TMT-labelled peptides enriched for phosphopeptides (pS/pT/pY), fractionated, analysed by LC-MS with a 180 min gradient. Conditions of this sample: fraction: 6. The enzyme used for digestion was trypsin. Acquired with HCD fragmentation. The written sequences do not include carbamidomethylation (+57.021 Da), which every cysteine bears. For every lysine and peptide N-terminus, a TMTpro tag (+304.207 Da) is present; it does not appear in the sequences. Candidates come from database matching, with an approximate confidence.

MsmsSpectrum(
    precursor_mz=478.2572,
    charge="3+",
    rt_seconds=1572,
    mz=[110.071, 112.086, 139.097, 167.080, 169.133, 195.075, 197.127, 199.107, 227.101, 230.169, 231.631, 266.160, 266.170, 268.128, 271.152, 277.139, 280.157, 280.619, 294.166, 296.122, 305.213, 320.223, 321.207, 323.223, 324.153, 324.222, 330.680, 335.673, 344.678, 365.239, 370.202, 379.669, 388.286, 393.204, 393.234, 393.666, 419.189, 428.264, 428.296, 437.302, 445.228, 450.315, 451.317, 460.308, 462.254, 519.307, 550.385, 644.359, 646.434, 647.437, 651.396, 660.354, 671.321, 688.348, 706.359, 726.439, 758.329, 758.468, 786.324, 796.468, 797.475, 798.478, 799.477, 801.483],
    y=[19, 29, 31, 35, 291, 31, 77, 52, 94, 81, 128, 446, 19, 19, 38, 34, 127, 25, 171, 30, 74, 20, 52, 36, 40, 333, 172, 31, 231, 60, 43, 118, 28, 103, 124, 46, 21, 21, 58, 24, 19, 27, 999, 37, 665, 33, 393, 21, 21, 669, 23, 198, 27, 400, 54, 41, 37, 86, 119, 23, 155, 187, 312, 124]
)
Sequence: ENS(ph)APVK (confidence 0.45) / GES(ph)QPVK (confidence 0.15)
Observed mass: 1431.750 Da
Peak labels (first sequence): 305.213 intact tag | 324.222 y_3^2 | 451.317 y_1 | 550.385 y_2 | 647.437 y_3 | 688.348 b_4-H3PO4 | 786.324 b_4